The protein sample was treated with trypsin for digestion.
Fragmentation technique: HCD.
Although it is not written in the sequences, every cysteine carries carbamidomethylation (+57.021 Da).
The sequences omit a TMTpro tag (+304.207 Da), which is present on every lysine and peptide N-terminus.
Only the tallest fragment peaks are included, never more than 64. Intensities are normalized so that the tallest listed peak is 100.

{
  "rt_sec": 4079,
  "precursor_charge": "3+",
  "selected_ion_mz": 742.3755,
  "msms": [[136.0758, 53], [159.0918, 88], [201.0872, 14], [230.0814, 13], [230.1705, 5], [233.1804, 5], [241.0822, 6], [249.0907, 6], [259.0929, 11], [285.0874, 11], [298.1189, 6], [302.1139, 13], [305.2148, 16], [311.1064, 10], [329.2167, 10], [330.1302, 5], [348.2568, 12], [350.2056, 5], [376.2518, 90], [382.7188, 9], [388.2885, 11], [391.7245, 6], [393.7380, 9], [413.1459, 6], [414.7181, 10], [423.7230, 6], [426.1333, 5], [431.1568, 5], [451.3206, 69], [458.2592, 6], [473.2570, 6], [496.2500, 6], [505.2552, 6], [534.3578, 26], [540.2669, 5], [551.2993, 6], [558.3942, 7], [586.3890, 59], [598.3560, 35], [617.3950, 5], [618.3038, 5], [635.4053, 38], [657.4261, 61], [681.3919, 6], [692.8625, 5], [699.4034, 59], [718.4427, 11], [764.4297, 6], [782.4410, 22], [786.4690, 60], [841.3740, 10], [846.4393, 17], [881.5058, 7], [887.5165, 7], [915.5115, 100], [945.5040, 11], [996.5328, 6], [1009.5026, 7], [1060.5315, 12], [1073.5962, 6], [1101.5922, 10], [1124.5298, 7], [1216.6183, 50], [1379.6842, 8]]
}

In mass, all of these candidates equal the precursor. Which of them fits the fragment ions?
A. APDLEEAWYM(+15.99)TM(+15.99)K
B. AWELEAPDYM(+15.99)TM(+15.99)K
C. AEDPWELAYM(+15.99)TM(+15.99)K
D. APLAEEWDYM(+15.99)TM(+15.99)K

APLAEEWDYM(+15.99)TM(+15.99)K, candidate D. Matched b and y ion counts: 11 for A, 13 for B, 11 for C and 17 for D.

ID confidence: 99%
Fragment ions:
ion	m/z
imm Y	136.0758
imm W	159.0918
AE internal	201.0872
EE-H2O internal	241.0822
M(+15.99)T internal	249.0907
EE internal	259.0929
WD internal	302.1139
intact tag	305.2148
YM(+15.99) internal	311.1064
AEE internal	330.1302
a1	348.2568
y3++	350.2056
b1	376.2518
y4-CH4SO++	391.7245
EWD-H2O internal	413.1459
y4-H2O++	414.7181
y4++	423.7230
DYM(+15.99) internal	426.1333
EWD internal	431.1568
y1	451.3206
y5-CH4SO++	473.2570
y5-H2O++	496.2500
y5++	505.2552
y2-CH4SO	534.3578
PLAEE internal	540.2669
a3	558.3942
b3	586.3890
y2	598.3560
y3-CH4SO	635.4053
b4	657.4261
y3-H2O	681.3919
y3	699.4034
y4-CH4SO	782.4410
b5	786.4690
y4	846.4393
a6	887.5165
b6	915.5115
y5-CH4SO	945.5040
y5	1009.5026
y6-CH4SO	1060.5315
a7	1073.5962
b7	1101.5922
y6	1124.5298
b8	1216.6183
b9	1379.6842